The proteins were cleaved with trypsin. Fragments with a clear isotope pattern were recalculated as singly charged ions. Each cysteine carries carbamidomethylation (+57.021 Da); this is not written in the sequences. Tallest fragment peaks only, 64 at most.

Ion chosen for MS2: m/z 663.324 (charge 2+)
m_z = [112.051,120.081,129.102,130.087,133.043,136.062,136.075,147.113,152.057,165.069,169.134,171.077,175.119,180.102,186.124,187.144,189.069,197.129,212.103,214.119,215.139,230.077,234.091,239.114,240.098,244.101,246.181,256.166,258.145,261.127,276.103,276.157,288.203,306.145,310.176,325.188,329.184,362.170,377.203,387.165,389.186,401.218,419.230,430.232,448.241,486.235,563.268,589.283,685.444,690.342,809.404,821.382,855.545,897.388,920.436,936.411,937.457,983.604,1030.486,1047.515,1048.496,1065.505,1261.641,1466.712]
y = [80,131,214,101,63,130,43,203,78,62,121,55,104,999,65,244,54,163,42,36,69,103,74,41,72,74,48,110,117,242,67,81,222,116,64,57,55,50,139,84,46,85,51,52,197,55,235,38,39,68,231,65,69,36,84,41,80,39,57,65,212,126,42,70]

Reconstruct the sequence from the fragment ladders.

Given a precursor m/z of 663.324 and a charge of 2+, the neutral mass equals 1324.633 Da.

The y ions, taken from the C-terminus, build up from water plus a proton (19.018):
y1 147.113: +128.095 = K
y2 276.157: +129.044 = E
y3 377.203: +101.046 = T
y4 448.241: +71.038 = A
y5 563.268: +115.027 = D
y7 809.404: +246.136 = perhaps F + V (order unknown)
y8 937.457: +128.053 = Q
Step from the final y ion to the whole peptide (MH+): 388.18 = a gap of unknown composition

b series from the N-terminal end, starting value H+ (1.007):
b2 261.127: +260.120 = perhaps L/I + M(+15.99), or P + Y (order unknown)
b3 389.186: +128.059 = Q

Partial sequence: <260.120>QQ<246.136>DATEK.

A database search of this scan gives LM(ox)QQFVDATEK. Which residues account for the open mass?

Gap 260.120 -> LM(ox) (260.119)
Gap 246.136 -> FV (246.137)
The whole peptide comes to 1324.633 Da, against 1324.633 measured.

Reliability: firm
Marked peaks:
147.113	y1+
276.157	y2+
377.203	y3+
448.241	y4+
563.268	y5+
809.404	y7+
937.457	y8+
261.127	b2+
389.186	b3+
129.102	y1-H2O+
130.087	y1-NH3+
258.145	y2-H2O+
430.232	y4-H2O+
920.436	y8-NH3+
1047.515	y9-H2O+
1048.496	y9-NH3+
197.129	b2-CH4SO+
325.188	b3-CH4SO+
362.170	internal-FVD
120.081	imm(F)